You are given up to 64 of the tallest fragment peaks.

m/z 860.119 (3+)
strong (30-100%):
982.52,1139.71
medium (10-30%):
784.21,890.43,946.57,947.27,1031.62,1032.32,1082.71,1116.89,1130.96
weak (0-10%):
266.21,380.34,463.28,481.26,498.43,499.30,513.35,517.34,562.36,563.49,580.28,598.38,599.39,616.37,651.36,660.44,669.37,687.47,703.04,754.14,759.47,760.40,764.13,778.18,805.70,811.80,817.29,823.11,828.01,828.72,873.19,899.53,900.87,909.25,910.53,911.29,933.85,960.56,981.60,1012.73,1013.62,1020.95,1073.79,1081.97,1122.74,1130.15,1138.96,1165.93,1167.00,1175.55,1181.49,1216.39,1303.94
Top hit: (ac)-STANTVAIVIYSTYGHVVKLAEAE (confidence 99%)
Mods: acetylation on the N-terminus; Calculated monoisotopic mass: 2577.3326 Da; Explained intensity: 43%; Backbone bonds with an ion: 9 of 23; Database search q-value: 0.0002; Protein match: P25 protein (obr1, P30821); Position in protein: 2-25; Order not shown by the fragments: S1-A3, N4-T5, S12-V17, V18-E24
Interpreted peaks: 982.52 = y(18)^2, 890.43 = y(16)^2, 1031.62 = y(19)^2, 784.21 = y(14)^2, 946.57 = y(17)^2, 1130.15 = y(21)-H2O^2, 598.38 = b(6)-H2O, 1175.55 = b(11), 517.34 = b(5), 499.30 = b(5)-H2O, 1138.96 = y(21)^2, 599.39 = b(6)-H2O+i, 759.47 = y(7), 687.47 = b(7), 899.53 = b(9), 760.40 = y(7)+i

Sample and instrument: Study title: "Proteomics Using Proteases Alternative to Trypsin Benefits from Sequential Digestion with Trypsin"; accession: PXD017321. The sample was taken from Schizosaccharomyces pombe OY26. Sample conditions: strain: oy26; material: whole cell lysate; extract: in-gel digest with GluC. Digestion enzyme: Glu-C. Measured on LTQ Orbitrap Elite (CID). Fragment masses are of low resolution, good to about 0.5 m/z.